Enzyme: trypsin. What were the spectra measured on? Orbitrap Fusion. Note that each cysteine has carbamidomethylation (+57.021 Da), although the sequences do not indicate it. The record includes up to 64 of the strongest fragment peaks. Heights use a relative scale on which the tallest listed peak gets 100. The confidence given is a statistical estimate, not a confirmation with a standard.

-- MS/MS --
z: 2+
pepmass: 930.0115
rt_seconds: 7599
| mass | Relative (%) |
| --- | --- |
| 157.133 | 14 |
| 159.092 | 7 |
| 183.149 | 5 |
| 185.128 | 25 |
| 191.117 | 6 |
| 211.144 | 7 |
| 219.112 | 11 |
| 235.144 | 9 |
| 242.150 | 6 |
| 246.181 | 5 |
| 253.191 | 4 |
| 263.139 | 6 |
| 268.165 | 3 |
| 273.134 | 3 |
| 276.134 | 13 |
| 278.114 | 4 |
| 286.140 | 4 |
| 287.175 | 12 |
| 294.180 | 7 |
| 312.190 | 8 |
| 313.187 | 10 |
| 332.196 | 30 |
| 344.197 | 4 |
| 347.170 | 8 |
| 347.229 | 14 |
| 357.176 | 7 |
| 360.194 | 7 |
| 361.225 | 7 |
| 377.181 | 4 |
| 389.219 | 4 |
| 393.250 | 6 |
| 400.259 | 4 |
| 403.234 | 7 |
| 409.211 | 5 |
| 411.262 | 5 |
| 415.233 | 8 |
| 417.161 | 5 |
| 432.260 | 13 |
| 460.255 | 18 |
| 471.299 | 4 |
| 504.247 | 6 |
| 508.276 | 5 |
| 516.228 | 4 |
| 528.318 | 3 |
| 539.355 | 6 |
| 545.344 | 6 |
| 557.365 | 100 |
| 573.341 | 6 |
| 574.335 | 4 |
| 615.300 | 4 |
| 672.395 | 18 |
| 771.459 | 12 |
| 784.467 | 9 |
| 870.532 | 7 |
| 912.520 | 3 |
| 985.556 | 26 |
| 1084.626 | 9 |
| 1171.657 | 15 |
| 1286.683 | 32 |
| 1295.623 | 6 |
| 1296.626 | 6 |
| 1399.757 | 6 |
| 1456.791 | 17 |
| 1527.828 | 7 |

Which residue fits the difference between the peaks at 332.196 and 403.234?
The peaks are 71.038 apart, matching alanine (A) with residue mass 71.037.

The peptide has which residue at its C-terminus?
Lysine [K].

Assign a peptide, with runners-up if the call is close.
ALFAGIDSVDVVDPLTVK, confident

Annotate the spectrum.
y5 (557.37) | y12 (1286.68) | b3 (332.20) | y9 (985.56) | b2 (185.13) | y6 (672.40) | b5 (460.26) | y14 (1456.79) | y11 (1171.66) | y3 (347.23) | a2 (157.13) | a5 (432.26) | FAG internal (276.13) | y7 (771.46) | FA internal (219.11) | y10 (1084.63) | PLT internal (312.19) | y15 (1527.83) | AGID internal (357.18) | y8 (870.53) | PLT-H2O internal (294.18) | b4 (403.23) | PL internal (211.14) | FA-CO internal (191.12) | b6 (573.34) | y5-H2O (539.36) | y13 (1399.76) | a6 (545.34) | AGI internal (242.15) | y2 (246.18) | DSVD internal (417.16) | PL-CO internal (183.15) | PLTV internal (411.26) | LFAG internal (389.22) | GID internal (286.14)